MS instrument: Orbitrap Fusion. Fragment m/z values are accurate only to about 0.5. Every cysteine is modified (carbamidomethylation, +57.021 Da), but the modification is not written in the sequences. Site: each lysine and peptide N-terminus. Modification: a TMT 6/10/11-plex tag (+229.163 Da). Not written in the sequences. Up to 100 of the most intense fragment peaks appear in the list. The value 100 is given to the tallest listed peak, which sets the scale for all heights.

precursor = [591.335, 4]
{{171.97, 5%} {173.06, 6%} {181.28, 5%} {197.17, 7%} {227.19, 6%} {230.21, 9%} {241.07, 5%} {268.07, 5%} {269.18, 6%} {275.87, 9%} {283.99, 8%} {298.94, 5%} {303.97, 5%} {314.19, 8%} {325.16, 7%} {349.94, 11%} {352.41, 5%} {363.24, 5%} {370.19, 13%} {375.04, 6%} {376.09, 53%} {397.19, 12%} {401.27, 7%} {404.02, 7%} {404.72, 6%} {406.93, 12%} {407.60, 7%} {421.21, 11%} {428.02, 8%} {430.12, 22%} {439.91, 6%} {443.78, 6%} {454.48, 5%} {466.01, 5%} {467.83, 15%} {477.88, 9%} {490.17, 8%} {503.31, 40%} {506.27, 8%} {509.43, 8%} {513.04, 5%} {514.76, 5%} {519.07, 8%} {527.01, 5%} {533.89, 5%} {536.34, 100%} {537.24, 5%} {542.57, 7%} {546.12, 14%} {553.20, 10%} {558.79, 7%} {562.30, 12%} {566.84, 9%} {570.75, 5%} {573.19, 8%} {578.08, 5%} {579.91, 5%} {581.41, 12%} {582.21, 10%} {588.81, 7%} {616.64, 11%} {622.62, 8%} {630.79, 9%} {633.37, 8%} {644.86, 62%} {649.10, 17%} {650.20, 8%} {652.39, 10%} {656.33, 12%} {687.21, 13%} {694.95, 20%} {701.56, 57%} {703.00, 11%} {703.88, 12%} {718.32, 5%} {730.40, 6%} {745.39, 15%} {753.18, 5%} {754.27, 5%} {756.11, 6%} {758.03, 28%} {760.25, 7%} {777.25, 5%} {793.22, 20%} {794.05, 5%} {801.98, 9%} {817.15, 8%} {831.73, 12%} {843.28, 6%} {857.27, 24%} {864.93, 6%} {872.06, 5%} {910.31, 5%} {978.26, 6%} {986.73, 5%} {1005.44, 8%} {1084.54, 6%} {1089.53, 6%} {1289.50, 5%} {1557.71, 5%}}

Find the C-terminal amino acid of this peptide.
Lysine [K].

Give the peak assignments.
376.09 (y1); 397.19 (b1); 454.48 (b5-98^2); 503.31 (b5^2); 536.34 (y2); 537.24 (y2+i); 616.64 (b7^2); 630.79 (y9^2); 644.86 (b8^2); 649.10 (y3); 650.20 (y3+i); 652.39 (b9-98^2); 656.33 (y14^3); 701.56 (b9^2); 758.03 (b10^2); 777.25 (y4); 793.22 (b11^2); 857.27 (b12^2); 864.93 (b13-98^2); 1005.44 (b5); 1084.54 (b6-18)

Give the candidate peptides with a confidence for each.
S(+79.97)PGPKPEGLLAQLCK
Match confidence: almost certain

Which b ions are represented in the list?
b1, b5, b7, b8, b9, b10, b11 and b12.

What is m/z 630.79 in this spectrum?
Identity of m/z 630.79: y9^2 - the last 9 residues (EGLLAQLCK), charge 2+.

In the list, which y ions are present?
y1, y2, y3, y4, y9 and y14.